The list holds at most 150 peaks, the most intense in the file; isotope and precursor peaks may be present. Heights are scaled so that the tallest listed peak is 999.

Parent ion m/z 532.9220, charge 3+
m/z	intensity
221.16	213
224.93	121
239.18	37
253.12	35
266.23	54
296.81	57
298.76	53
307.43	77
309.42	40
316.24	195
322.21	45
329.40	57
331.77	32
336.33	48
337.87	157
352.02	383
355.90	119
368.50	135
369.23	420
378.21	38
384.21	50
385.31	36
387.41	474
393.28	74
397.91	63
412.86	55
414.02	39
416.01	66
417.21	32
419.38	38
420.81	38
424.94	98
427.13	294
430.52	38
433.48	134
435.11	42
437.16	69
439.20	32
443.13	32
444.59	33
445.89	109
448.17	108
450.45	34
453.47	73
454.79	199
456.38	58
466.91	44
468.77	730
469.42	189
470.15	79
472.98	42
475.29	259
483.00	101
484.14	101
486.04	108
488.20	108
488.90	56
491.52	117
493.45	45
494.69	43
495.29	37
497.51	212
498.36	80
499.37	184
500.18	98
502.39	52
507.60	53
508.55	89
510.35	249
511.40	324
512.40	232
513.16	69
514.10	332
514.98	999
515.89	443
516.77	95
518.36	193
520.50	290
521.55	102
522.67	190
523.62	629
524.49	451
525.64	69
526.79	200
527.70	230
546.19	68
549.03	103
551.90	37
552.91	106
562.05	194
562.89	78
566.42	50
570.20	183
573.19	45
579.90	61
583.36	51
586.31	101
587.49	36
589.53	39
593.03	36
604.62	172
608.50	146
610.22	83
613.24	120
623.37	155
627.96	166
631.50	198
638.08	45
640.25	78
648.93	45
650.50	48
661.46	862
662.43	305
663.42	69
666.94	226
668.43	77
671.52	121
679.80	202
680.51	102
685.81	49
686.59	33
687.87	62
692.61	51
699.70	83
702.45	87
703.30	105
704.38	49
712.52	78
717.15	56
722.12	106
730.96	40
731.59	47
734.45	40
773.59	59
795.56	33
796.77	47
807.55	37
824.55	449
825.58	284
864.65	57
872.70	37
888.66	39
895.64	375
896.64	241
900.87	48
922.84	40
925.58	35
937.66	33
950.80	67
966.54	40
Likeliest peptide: HKDHIAAYGEGNER - 0.99
Chemical formula: C67H101N23O23; Monoisotopic mass: 1595.7441 Da; Precursor error: +0.1 ppm; Share of listed intensity explained: 27%; Cleavages seen: 8 of 13; Precursor neutral mass: 1595.744 Da
Marked peaks: y6 (661.46), b8(2+) (468.77), b7(2+) (387.41), y7 (824.55), b6(2+) (352.02), y8 (895.64), y6+i (662.43), y7+i (825.58), y4 (475.29), y8+i (896.64), b9(2+) (497.51), b5 (631.50), b10(2+) (562.05), b4 (518.36), b6 (702.45), b7 (773.59), b2 (266.23), y9 (966.54)

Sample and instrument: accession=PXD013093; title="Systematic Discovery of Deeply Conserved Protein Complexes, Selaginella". organism=Selaginella moellendorffii. Sample conditions: run type: fraction series; material: green tissue; extract: native protein extract, size exclusion chromatography; fraction: SEC fraction 03. Proteolytic enzyme: trypsin. Analysis was carried out on Orbitrap Fusion Lumos. MS2 resolution: low (0.5 m/z tolerance).